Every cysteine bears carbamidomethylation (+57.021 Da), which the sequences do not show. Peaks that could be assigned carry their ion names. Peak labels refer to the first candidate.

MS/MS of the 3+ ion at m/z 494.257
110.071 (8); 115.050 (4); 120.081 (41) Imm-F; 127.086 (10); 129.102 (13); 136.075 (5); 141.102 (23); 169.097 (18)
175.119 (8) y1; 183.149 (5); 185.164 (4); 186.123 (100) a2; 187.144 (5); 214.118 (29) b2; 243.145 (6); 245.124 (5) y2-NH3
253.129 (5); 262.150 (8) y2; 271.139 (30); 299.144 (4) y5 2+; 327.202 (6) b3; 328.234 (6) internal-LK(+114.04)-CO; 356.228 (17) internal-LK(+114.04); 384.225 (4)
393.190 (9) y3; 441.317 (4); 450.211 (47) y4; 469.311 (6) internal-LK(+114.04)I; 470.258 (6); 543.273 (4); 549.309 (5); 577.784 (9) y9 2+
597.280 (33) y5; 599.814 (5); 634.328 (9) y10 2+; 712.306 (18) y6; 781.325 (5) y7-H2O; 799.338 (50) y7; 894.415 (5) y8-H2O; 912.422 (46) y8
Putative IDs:
1. NVLK(+114.04)ISDFGMSR	firm
Modified residues: a diglycine remnant of ubiquitin on K4 | Elemental formula: C63H105N19O20S | Calculated mass: 1479.7504 Da | Explained intensity: 74% | Bonds covered: 10 of 11 | Source protein: Tyrosine-protein kinase Fes/Fps (Fes, P16879) | Location: 695-706 | Organism: Mus musculus

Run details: Sampled organism(s): Mus musculus. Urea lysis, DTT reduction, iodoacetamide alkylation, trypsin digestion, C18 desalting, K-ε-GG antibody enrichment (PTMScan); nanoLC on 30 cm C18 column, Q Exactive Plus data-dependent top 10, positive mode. Sample conditions: material: macrophages; treatment: interleukin-4; extract: K-ε-GG ubiquitin remnant peptide enrichment. The proteins had been digested by trypsin. The technique used to fragment the peptides was HCD.